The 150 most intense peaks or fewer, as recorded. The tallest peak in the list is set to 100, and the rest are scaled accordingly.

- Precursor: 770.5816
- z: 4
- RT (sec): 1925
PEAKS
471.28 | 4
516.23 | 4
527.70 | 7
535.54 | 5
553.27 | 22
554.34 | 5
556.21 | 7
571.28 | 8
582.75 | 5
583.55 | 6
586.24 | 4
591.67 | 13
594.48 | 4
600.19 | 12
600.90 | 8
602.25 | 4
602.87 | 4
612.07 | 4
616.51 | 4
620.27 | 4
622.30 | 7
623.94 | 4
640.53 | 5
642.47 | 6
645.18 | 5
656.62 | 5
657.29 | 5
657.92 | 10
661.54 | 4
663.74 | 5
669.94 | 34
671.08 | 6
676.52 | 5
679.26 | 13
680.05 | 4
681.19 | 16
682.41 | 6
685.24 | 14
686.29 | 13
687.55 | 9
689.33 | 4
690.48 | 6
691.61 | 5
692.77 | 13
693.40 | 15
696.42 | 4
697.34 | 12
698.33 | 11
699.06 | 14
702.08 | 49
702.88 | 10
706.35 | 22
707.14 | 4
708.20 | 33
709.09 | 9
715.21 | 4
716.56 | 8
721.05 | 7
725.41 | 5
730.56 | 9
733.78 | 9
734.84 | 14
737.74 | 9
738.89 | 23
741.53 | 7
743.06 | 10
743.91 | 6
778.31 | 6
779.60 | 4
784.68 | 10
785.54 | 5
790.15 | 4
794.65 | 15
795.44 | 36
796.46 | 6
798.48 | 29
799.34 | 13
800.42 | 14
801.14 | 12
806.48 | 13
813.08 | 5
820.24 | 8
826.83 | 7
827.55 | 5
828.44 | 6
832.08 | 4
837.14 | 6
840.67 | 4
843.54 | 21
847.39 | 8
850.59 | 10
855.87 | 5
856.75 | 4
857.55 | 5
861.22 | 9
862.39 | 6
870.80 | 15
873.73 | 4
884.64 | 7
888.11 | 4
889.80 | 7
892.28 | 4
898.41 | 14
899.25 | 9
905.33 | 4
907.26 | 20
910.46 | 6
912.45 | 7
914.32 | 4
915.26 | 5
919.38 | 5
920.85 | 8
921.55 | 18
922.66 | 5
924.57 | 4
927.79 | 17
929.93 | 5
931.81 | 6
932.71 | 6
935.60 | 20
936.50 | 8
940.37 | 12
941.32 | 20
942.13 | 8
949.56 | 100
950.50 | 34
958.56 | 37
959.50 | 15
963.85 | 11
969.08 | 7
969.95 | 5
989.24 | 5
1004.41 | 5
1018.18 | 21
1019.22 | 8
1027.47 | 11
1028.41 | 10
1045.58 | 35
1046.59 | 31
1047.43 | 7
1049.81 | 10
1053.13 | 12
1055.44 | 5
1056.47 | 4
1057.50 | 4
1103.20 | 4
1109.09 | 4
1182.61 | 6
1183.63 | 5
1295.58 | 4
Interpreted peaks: [(553.27, "y4"), (681.19, "y5"), (795.44, "y6"), (958.56, "y7"), (1045.58, "y8"), (743.06, "y13++"), (571.28, "y15+++"), (689.33, "b5"), (870.80, "b16++"), (949.56, "b18++"), (1018.18, "b19++"), (708.20, "b20+++"), (1027.47, "y8-H2O"), (733.78, "b13++ or y13-H2O++"), (798.48, "b14++ or y14-H2O++"), (554.34, "y4 iso1"), (796.46, "y6 iso1"), (959.50, "y7 iso1")]
Peptide matches:
* C[Pyro-carbamidomethyl]DNC[Carbamidomethyl]RRPGAELGPEGSTGHSYNQYSQR (0.65)
* something unlisted (0.35)
Measured neutral mass: 3078.297 Da

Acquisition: The origin of the sample is Sus scrofa domesticus. SDS protein extraction, SDS-PAGE (4-20%) cut into 20 bands, in-gel digestion, C18 zip-tip cleanup; nanoLC (PepMap C18 50 cm, 90 min gradient) on LTQ Orbitrap Velos, positive DDA top-20 CID. Recorded for this sample: strain: Pietrain; material: ejaculated spermatozoa; health: mature fertile; fraction: gel band 3; extract: SDS extraction, SDS-PAGE in-gel tryptic digest. Cleavage enzyme: trypsin. Recorded with CID fragmentation (instrument: LTQ Orbitrap Velos). Fragments were measured at unit resolution, so match them within 0.5 m/z.